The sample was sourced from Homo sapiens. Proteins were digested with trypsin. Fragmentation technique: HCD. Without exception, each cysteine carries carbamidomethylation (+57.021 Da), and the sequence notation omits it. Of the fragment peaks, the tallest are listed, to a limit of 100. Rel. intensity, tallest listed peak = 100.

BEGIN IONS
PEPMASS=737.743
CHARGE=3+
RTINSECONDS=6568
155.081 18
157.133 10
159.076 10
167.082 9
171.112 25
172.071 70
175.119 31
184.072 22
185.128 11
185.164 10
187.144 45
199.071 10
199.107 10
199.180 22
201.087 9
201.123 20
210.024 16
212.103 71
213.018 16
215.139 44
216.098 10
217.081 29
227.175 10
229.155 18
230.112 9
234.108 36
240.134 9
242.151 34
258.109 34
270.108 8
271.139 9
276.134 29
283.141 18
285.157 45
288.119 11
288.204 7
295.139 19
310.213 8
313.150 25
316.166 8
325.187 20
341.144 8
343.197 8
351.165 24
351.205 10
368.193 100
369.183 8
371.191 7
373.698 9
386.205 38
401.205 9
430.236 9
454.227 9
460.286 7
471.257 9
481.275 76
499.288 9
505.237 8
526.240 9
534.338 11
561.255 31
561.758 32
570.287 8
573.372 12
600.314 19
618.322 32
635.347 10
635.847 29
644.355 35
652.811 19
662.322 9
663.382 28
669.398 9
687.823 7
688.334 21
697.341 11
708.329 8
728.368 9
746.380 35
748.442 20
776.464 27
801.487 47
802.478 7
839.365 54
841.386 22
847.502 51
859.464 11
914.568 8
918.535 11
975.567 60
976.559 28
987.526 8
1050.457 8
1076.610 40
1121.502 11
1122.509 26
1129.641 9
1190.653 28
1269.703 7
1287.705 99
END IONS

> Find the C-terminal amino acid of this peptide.
Arginine [R].

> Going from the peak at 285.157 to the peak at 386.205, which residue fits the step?
The observed gap, 101.048, agrees with the residue mass of threonine (T), 101.048.

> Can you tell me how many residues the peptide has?
It contains 21 residues.

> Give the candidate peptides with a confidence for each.
[Carbamyl]-QLTLLGGPTPNTGAALEFVLR (confidence 99%)

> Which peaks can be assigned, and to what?
172.071 = b1 | 175.119 = y1 | 212.103 = int GGP | 230.112 = int TGA | 285.157 = b2 | 288.204 = y2 | 295.139 = int TPN-H2O | 313.150 = int TPN | 325.187 = int LGGP | 368.193 = b3-H2O | 369.183 = b3-NH3 | 386.205 = b3 | 481.275 = b4-H2O | 499.288 = b4 | 534.338 = y4 | 635.347 = y12-H2O++ | 635.847 = y12-NH3++ | 644.355 = y12++ | 663.382 = y5 | 669.398 = b6 | 776.464 = y6 | 847.502 = y7 | 918.535 = y8 | 975.567 = y9 | 1076.610 = y10 | 1190.653 = y11 | 1269.703 = y12-H2O | 1287.705 = y12

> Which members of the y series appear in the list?
y1, y2, y4, y5, y6, y7, y8, y9, y10, y11 and y12.

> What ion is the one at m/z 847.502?
m/z 847.502: y7, the last 7 residues (ALEFVLR), charge 1+.

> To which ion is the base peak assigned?
m/z 368.193 is due to b3-H2O, that is, the first 3 residues (QLT), charge 1+ after loss of water.